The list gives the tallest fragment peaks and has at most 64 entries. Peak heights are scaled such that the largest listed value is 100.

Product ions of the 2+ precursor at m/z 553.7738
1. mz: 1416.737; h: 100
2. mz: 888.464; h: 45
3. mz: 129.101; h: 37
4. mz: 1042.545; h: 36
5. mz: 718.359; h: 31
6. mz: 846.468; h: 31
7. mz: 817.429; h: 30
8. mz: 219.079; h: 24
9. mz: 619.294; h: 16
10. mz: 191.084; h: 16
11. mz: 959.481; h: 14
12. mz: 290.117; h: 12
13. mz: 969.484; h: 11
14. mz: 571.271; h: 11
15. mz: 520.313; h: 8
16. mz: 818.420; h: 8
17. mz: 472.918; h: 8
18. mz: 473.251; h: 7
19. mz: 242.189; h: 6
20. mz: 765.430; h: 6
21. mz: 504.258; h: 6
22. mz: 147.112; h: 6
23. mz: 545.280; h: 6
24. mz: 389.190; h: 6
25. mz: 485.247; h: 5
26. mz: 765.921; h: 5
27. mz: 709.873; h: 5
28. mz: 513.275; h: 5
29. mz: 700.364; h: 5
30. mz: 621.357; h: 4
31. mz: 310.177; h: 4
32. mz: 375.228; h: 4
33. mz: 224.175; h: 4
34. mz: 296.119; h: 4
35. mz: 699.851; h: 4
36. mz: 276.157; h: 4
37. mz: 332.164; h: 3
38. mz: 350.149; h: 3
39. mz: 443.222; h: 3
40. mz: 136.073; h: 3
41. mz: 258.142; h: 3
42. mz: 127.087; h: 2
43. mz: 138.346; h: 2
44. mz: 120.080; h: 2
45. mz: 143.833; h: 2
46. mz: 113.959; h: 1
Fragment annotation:
| m/z | ion |
|---|---|
| 147.112 | y1 |
| 276.157 | y2 |
| 375.228 | y3 |
| 504.258 | y4 |
| 619.294 | y5 |
| 718.359 | y6 |
| 817.429 | y7 |
| 888.464 | y8 |
| 219.079 | b2 |
| 290.117 | b3 |
| 389.190 | b4 |
| 129.101 | y1-H2O |
| 258.142 | y2-H2O |
| 700.364 | y6-H2O |
| 191.084 | a2 |
Candidates: {"M[Oxidation]AAVVDEVEK": "secure"}
Modified residues: oxidation on M1
Elemental formula: C46H79N11O18S
Monoisotopic mass: 1105.5325 Da
Bonds covered: 8 of 9
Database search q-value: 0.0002
Protein: AT19154p (Scox, Q9VMX4)
Residues: 124-133
Protein's organism: Drosophila melanogaster
Order not shown by the fragments: M1-A2
Further peaks fit a co-eluting peptide: KLPSEKEPQTPLYK/3 at m/z 553.31, with y2 310.177, y4 520.313, y5 621.357, y7 846.468, y12 1416.737

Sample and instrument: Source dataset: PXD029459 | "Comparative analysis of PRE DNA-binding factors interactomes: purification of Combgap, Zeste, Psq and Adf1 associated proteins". Sample: Drosophila melanogaster. Sample conditions: strain: S2 cells; material: nuclear extract; extract: immunoprecipitation eluate. Peptides were produced with trypsin as the protease. Measured on Orbitrap Fusion Lumos.